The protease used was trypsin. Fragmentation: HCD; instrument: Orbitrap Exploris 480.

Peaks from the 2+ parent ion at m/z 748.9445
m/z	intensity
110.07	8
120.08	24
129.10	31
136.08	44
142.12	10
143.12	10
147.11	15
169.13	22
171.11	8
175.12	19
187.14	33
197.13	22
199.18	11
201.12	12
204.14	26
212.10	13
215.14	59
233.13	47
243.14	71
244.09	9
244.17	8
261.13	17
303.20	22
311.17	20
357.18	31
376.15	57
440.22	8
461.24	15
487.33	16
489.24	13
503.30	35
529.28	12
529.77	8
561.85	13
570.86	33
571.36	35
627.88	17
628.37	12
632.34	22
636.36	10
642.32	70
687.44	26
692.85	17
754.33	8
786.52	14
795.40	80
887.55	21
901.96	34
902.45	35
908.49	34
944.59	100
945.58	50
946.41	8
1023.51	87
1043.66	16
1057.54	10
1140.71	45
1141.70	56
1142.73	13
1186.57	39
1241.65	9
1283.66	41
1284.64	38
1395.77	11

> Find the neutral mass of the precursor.
Applying (m/z − 1.00728) × 2 yields 1495.874 Da.

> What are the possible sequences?
LENPVGTVSIAIVGK
Match confidence: secure
Next best: n/a

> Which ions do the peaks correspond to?
y10: 944.59
b2: 243.14
a2: 215.14
y12 13C: 1141.70
y12: 1140.71
y12 2+ 13C: 571.36
y12 2+: 570.86
b3: 357.18
y1-H2O: 129.10
y2: 204.14
y7: 687.44
y3: 303.20
y9: 887.55
internal NPV: 311.17
y13 2+: 627.88
y11: 1043.66
y5: 487.33
y1: 147.11
y8: 786.52
y12-H2O 2+: 561.85

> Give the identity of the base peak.
m/z 944.59 corresponds to y10, i.e. the last 10 residues (GTVSIAIVGK), charge 1+.